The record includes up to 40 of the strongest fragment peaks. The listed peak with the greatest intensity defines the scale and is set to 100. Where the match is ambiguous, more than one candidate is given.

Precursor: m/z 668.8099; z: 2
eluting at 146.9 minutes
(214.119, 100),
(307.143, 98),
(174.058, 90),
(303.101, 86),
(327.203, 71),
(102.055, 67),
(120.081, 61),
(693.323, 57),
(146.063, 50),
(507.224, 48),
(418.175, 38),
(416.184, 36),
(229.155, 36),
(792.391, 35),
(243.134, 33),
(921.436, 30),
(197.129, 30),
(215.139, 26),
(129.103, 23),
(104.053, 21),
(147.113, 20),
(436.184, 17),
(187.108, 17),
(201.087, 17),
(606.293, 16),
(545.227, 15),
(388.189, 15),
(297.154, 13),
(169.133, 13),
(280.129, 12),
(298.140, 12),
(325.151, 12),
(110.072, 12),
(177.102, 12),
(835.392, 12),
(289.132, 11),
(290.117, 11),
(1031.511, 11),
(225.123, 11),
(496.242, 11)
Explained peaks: 147.113: y(1) +K | 307.143: y(2) +C(cam) | 436.184: y(3) +E | 507.224: y(4) +A | 606.293: y(5) +V | 693.323: y(6) +S | 792.391: y(7) +V | 921.436: y(8) +E | 174.058: b(1) +(ac)-M | 303.101: b(2) +E | 416.184: b(3) +I | 545.227: b(4) +E | 129.103: y(1)-H2O | 289.132: y(2)-H2O | 290.117: y(2)-NH3 | 418.175: y(3)-H2O | 146.063: a(1) | 388.189: a(3) | 187.108: internal VS | 201.087: internal AE | 215.139: internal EI-CO | 225.123: internal EI-H2O | 243.134: internal EI | 102.055: imm. E | 104.053: imm. M
Possible identities:
  (ac)-MEIEVSVAEC(cam)K (99%)
Modifications: acetylation on the N-terminus and carbamidomethylation on C10
Elemental formula: C55H93N13O21S2
Theoretical neutral mass: 1335.6050 Da
Share of listed intensity explained: 68%
Backbone bonds with an ion: 10 of 10
Protein: PALM2-AKAP2 fusion protein (PALM2AKAP2, Q9Y2D5)
Location: 232-242
Measured neutral mass: 1335.605 Da

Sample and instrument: The biological material was derived from Homo sapiens. Experimental condition: strain: HUVEC (primary human umbilical vein endothelial cells); material: endothelial cells; treatment: interleukin 1-beta; extract: nuclear protein fraction; method: label-free DDA, Q Exactive. Note that fragmentation was by HCD.